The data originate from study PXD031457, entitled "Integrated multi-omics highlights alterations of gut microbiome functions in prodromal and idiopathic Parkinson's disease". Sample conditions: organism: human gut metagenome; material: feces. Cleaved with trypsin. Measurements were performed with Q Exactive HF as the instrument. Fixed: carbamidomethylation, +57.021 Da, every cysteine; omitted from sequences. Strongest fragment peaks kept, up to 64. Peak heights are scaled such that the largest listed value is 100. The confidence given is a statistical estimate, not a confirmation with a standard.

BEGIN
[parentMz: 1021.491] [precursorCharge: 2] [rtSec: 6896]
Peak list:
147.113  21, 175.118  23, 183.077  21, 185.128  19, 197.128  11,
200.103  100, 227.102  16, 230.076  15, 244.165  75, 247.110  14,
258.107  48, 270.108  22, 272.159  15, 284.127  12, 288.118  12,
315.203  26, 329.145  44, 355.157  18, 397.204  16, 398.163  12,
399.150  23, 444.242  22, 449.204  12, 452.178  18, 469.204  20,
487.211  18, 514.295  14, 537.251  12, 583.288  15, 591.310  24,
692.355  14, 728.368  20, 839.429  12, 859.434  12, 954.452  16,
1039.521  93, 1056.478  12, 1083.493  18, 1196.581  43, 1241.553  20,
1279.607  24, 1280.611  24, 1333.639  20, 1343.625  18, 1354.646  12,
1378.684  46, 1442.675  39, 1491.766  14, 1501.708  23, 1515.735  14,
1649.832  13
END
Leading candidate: AQESAIVM[Oxidation]LEDFTFEAPK (0.99)
Formula: C91H140N20O31S; Share of listed intensity explained: 68%; Backbone bonds with an ion: 15 of 17; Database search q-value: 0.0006; Neutral mass: 2040.967 Da
Annotated peaks:
- y1, 147.113
- b2-NH3, 183.077
- internal-AI, 185.128
- b2, 200.103
- y2, 244.165
- internal-VM[Oxidation], 247.110
- internal-QE, 258.107
- internal-ESA-H2O, 270.108
- internal-SAI, 272.159
- internal-ESA, 288.118
- y3, 315.203
- b3, 329.145
- b4-H2O, 398.163
- b4-NH3, 399.150
- y4, 444.242
- internal-TFEA, 449.204
- b5-H2O, 469.204
- b5, 487.211
- y5, 591.310
- y6, 692.355
- y7, 839.429
- y8, 954.452
- y9, 1083.493
- y10, 1196.581
- y11-CH4SO, 1279.607
- y11-CH4SO iso1, 1280.611
- y11, 1343.625
- y12-CH4SO, 1378.684
- y12, 1442.675
- y13-CH4SO, 1491.766
- y15-CH4SO, 1649.832